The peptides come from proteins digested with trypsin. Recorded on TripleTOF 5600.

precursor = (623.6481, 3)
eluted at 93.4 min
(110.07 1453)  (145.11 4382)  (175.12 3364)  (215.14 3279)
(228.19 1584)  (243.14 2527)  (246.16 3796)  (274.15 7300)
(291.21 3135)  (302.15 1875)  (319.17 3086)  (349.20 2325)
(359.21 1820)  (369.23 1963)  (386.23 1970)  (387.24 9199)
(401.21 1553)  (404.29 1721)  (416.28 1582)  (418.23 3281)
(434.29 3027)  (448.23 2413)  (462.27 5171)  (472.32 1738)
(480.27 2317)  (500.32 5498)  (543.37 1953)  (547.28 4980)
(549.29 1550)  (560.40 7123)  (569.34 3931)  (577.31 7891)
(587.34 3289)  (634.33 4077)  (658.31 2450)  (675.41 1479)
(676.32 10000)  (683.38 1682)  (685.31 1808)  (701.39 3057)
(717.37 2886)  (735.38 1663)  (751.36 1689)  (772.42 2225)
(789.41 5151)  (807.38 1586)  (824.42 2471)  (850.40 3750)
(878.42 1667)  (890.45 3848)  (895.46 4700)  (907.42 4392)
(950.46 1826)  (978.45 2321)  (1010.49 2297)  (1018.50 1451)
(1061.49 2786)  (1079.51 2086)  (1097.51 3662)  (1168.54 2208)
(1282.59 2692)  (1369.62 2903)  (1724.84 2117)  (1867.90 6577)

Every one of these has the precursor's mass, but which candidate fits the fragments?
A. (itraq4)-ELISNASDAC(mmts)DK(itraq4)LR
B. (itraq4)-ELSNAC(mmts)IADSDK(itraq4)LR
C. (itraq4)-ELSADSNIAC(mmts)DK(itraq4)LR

The peptide is (itraq4)-ELISNASDAC(mmts)DK(itraq4)LR (A).

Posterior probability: 99%
What each peak is: 175.12 y1 | 560.40 y3 | 675.41 y4 | 824.42 y5 | 895.46 y6 | 448.23 y6^2+ | 1010.49 y7 | 1097.51 y8 | 1168.54 y9 | 1282.59 y10 | 1369.62 y11 | 685.31 y11^2+ | 274.15 b1 | 387.24 b2 | 500.32 b3 | 587.34 b4 | 701.39 b5 | 772.42 b6 | 543.37 y3-17 | 807.38 y5-17 | 878.42 y6-17 | 1079.51 y8-18 | 676.32 y11-18^2+ | 789.41 y13-18^2+ | 369.23 b2-18 | 569.34 b4-18 | 683.38 b5-18 | 246.16 a1 | 472.32 a3
Apparently also in the isolation window: (itraq4)-FGLDGTDGATLEEVGSR, charge 3, m/z 623.31; its peaks: 319.17 y3 | 547.28 y5 | 577.31 b4 | 634.33 b5 | 735.38 b6 | 850.40 b7 | 890.45 y8 | 907.42 b8 | 1018.50 y10